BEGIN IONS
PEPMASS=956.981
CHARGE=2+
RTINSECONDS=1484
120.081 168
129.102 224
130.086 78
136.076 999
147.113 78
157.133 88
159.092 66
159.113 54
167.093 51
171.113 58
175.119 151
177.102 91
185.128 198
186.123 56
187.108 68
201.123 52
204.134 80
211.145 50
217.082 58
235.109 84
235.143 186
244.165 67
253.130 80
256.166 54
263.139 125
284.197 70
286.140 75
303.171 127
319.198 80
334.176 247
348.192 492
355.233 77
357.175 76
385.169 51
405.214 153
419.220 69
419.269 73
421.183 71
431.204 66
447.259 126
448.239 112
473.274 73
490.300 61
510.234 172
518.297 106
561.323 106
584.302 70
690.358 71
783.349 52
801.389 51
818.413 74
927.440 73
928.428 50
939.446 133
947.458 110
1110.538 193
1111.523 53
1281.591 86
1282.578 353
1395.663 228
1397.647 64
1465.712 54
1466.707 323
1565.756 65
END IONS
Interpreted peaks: 136.076 is immonium Y; 348.192 is b3; 1282.578 is y10; 1466.707 is y12; 334.176 is int. AYV; 1395.663 is y11; 129.102 is y1-H2O; 185.128 is b2; 1110.538 is y9; 235.143 is int. YV-CO; 405.214 is int. AYVA; 447.259 is b4; 263.139 is int. YV; 448.239 is y4; 947.458 is y8; 561.323 is y5; 518.297 is b5; 157.133 is a2; 235.109 is int. AY; 319.198 is y3; 130.086 is y1-NH3; 147.113 is y1; 357.175 is int. ALD(+57.02); 286.140 is int. LD(+57.02); 818.413 is y7; 690.358 is y6; 284.197 is int. VAL; 1565.756 is y13; 490.300 is a5; 171.113 is int. VA; 1465.712 is b12; 201.123 is y2-NH3; 801.389 is y7-NH3
Matches:
#1 LAYVALD(+57.02)YEQELETAK (probable, 90%)
Share of listed intensity explained: 69%
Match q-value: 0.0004
Protein match: Actin-7 (ACT7, P53492)
Residues: 218-233
Organism: Arabidopsis thaliana

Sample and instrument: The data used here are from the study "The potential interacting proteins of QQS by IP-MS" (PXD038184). Organism of origin: Arabidopsis thaliana. The digest was prepared with trypsin. MS2 spectra: HCD, acquired on LTQ.